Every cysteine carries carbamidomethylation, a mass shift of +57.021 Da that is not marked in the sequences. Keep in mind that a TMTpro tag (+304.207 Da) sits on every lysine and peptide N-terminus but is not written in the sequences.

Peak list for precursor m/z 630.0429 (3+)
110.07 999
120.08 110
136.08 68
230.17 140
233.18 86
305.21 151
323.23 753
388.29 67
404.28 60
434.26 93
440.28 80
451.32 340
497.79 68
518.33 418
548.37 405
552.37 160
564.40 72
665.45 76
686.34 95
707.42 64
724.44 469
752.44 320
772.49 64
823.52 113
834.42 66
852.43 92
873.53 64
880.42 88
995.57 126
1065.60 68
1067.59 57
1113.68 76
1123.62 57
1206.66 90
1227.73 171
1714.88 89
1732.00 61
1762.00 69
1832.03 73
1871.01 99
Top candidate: VNPHLEAGTLTK, high
Molecular formula: C72[13C]14H144N18[15N]4O24
Theoretical neutral mass: 1887.1075 Da
Intensity explained: 49%
Cleavages seen: 8 of 11
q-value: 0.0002
Protein: Neuralized-like protein 4 (Neurl4, D4A198)
Residues: 1404-1415
Stretches of unproven order: P3-H4, L5-E6, G8-T9
What each peak is:
110.07: imm H
305.21: intact tag
404.28: b1
451.32: y1
497.79: b6 2+
518.33: b2
552.37: y2
665.45: y3
724.44: a4
752.44: b4
823.52: y5
1065.60: b7

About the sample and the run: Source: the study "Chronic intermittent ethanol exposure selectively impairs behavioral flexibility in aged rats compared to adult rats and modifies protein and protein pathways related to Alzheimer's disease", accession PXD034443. The sample was sourced from Rattus norvegicus. Experimental condition: material: hippocampus; time: aged (70 weeks old at start); tmt mix: ethanol gavage and water gavage rats; fraction: 6. The enzyme used for digestion was trypsin. For these measurements the instrument was Q Exactive HF.